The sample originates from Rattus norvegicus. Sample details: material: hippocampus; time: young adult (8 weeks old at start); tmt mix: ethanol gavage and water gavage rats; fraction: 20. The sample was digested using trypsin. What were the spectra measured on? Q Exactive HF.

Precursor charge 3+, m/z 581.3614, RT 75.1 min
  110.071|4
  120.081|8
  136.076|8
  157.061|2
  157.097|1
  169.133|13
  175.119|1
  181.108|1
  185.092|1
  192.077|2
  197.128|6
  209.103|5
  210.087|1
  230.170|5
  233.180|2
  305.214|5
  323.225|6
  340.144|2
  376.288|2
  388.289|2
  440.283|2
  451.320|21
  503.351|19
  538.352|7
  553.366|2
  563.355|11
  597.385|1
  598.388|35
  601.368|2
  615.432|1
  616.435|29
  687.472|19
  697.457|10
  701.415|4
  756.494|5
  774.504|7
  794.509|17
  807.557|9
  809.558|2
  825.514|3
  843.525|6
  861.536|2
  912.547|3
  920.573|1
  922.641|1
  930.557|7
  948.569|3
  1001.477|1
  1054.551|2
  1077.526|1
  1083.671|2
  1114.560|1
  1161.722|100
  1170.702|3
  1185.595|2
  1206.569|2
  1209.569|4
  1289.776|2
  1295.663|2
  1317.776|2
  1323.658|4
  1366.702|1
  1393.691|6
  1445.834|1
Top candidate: [TMTpro]-VVLASSSPVFK[TMTpro] (99%)
Mods: a TMTpro tag on the N-terminus and a TMTpro tag on K11
Chemical formula: C69[13C]14H138N14[15N]4O21
Calculated monoisotopic mass: 1741.0635 Da
Intensity explained: 49%
Source protein: Kelch-like ECH-associated protein 1 (Keap1, P57790)
Position in protein: 98-108
Species: Rattus norvegicus
Annotation: 120.081 immonium F; 157.097 internal SP-28; 169.133 internal PV-28; 185.092 internal SP; 197.128 internal PV; 305.214 whole tag; 376.288 a1; 451.320 y1; 503.351 b2; 598.388 y2; 616.435 b3; 687.472 b4; 697.457 y3; 756.494 b5-18; 774.504 b5; 794.509 y4; 843.525 b6-18; 861.536 b6; 920.573 a7; 930.557 b7-18; 948.569 b7